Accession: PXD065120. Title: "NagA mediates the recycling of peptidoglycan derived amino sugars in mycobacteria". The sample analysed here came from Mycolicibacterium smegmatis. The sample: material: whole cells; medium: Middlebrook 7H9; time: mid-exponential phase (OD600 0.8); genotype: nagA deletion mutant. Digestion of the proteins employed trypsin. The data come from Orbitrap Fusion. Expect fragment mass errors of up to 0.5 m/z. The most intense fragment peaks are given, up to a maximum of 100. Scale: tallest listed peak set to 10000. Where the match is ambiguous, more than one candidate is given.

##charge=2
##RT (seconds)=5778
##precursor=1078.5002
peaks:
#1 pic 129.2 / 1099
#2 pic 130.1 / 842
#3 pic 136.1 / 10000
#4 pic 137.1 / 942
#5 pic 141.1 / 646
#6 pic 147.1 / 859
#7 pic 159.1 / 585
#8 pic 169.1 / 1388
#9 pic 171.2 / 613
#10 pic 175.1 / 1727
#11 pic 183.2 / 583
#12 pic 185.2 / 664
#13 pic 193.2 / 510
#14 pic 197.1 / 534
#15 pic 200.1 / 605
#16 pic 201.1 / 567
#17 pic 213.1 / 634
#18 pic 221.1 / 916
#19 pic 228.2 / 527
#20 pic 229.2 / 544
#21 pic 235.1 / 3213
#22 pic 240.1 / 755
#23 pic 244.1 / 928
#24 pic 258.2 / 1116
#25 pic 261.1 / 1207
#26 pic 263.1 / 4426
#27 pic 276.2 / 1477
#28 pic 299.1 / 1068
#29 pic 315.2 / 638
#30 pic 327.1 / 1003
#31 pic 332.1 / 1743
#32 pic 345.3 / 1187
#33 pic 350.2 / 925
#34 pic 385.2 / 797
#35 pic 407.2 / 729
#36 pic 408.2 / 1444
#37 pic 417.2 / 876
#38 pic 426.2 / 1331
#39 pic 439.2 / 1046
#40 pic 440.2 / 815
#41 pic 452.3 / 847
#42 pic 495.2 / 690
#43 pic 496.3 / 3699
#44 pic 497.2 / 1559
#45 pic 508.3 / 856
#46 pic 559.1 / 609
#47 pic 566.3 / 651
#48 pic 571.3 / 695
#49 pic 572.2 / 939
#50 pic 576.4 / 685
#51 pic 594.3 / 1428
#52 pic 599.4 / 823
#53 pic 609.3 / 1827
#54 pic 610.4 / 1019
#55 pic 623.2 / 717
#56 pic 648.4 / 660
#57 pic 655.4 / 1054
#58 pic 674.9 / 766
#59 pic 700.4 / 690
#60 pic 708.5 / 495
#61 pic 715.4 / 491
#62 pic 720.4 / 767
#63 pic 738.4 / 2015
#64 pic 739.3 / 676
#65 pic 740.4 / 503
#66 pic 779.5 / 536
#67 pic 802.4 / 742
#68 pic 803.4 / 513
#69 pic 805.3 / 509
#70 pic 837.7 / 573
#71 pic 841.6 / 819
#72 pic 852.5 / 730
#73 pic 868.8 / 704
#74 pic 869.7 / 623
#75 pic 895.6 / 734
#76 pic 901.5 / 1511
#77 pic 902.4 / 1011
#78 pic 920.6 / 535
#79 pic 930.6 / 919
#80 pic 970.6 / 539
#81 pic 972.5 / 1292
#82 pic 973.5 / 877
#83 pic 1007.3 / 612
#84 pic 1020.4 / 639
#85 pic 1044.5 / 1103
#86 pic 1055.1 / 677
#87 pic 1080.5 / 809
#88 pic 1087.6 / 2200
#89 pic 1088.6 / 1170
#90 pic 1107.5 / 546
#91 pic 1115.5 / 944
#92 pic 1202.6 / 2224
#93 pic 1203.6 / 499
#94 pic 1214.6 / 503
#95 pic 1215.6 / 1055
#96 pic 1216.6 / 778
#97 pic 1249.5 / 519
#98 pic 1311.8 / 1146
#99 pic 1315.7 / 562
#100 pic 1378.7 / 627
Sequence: ETYGDTSSLSANQFFYGLR
Probability: 99%
Other candidates: -
Chemical formula: C96H138N24O33 | Calculated monoisotopic mass: 2154.9858 Da | Precursor error: +0.0 ppm | Matched intensity: 23% | Source protein: Pyruvate carboxylase (pca, I7G857) | Location: 975-993 | Neutral mass: 2154.986 Da | Order not fixed by the main ion series: E1-D5, T6-S8, G17-L18
Matched peaks:
136.1 → imm. Y
175.1 → y1
213.1 → b2-18
327.1 → y3-18
345.3 → y3
508.3 → y4
566.3 → b5
655.4 → y5
802.4 → y6
930.6 → y7
1044.5 → y8
1115.5 → y9
1202.6 → y10
1203.6 → y10 iso1
1315.7 → y11